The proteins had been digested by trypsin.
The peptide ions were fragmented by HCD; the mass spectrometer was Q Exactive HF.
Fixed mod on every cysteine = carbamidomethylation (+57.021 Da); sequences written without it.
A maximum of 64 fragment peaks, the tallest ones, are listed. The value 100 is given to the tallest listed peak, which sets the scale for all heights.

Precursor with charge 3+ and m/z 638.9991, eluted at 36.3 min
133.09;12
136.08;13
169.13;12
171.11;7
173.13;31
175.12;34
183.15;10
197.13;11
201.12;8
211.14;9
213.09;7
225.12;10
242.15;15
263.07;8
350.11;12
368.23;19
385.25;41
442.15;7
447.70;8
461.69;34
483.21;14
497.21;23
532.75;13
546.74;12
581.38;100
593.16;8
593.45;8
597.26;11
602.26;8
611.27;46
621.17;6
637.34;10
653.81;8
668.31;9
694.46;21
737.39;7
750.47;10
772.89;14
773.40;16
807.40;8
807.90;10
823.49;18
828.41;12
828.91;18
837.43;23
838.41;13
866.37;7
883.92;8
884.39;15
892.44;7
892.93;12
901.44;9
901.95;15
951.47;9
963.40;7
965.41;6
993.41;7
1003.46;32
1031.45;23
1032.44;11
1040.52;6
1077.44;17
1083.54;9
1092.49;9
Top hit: LQEAAELEAVELPVPIR + a calcium ion in place of two protons (+37.947 Da) (site open), probability 90%
Peak labels: 175.12 [y1+], 225.12 [b2-NH3+], 242.15 [b2+], 368.23 [y3-NH3+], 385.25 [y3+], 581.38 [y5+], 637.34 [y11++], 694.46 [y6+], 737.39 [y13++], 772.89 [y14++], 773.40 [y14++ isotope], 823.49 [y7+], 828.41 [y15-H2O++], 828.91 [y15-NH3++], 837.43 [y15++], 892.44 [y16-H2O++], 892.93 [y16-NH3++], 901.44 [y16++], 993.41 [b9+], 1092.49 [b10+]